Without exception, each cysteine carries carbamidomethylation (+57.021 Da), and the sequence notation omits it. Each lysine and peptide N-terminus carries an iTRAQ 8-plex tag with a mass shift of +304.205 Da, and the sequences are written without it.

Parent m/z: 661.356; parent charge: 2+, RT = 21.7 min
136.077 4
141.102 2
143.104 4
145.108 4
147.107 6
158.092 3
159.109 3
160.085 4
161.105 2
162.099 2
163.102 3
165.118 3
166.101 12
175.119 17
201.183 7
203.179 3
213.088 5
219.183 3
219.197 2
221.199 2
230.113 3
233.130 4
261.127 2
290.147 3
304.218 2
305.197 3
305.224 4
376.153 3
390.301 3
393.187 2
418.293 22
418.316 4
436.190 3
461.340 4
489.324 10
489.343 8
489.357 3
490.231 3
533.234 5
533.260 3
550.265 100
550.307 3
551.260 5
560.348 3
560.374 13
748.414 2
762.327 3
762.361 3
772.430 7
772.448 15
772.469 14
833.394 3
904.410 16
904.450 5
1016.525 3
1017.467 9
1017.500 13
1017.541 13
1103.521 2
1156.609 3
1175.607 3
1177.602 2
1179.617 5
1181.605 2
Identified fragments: imm(Y) = 136.077, y1-NH3 = 158.092, y1 = 175.119, int PD = 213.088, y2 = 290.147, int DPY = 376.153, a1 = 390.301, b1 = 418.293, y3-NH3 = 436.190, a2 = 461.340, b2 = 489.343, y4-NH3 = 533.234, y4 = 550.265, b3 = 560.374, y6 = 762.327, b5 = 772.448, y7 = 833.394, y8 = 904.410
Shortlist: {"LAAPDPYDR": "99%"}
PTMs: only the fixed ones; Elemental formula: C52[13C]7H92N15[15N]O18; Monoisotopic mass: 1320.6981 Da; Intensity explained: 53%; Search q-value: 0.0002; Protein: PRA1 family protein (A0ABI7W3J2); Order not fixed by the main ion series: P4-D5, P6-Y7

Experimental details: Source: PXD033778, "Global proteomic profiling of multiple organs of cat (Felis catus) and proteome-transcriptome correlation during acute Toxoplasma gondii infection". This one is from Felis catus. Recorded for this sample: time: 7 days post-infection. Proteins were subjected to digestion with trypsin. Measured on TripleTOF 5600.